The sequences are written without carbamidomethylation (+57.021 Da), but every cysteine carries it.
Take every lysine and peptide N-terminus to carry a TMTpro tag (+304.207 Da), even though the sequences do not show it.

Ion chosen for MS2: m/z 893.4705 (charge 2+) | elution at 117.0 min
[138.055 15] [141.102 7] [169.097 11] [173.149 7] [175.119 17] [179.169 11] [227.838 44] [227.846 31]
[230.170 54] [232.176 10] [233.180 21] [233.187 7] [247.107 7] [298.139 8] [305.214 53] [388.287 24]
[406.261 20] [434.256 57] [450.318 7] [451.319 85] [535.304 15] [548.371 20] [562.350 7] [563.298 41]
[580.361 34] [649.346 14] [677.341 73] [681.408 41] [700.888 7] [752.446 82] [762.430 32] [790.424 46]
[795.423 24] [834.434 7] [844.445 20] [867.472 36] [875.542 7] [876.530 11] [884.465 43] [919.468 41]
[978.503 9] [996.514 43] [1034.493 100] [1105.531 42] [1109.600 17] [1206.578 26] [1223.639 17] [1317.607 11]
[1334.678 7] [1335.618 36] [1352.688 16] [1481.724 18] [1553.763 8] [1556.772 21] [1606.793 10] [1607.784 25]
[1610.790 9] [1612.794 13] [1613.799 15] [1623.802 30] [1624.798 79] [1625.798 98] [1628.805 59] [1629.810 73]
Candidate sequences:
1) EENIEDATEK, confident, 99%
Mods: only the fixed ones; Elemental formula: C63[13C]14H126N14[15N]4O29; Error: -1.4 ppm; Explained intensity: 56%; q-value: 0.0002; Species: Homo sapiens; Observed mass: 1784.926 Da
Peak assignments: 305.214 (tag ion), 406.261 (a1), 434.256 (b1), 451.319 (y1), 535.304 (a2), 562.350 (y2-H2O), 563.298 (b2), 580.361 (y2), 649.346 (a3), 677.341 (b3), 681.408 (y3), 752.446 (y4), 762.430 (a4), 790.424 (b4), 867.472 (y5), 884.465 (p-H2O^2), 919.468 (b5), 978.503 (y6-H2O), 996.514 (y6), 1034.493 (b6), 1105.531 (b7), 1109.600 (y7), 1206.578 (b8), 1223.639 (y8), 1317.607 (b9-H2O), 1334.678 (y9-H2O), 1335.618 (b9), 1352.688 (y9)

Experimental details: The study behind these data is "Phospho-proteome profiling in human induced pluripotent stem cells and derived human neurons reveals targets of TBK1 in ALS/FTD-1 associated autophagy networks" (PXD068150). Sample from Homo sapiens. Conditions of this sample: method: TMTpro 18-plex, Orbitrap HCD MS2. Digestion: trypsin. Fragmentation method: HCD.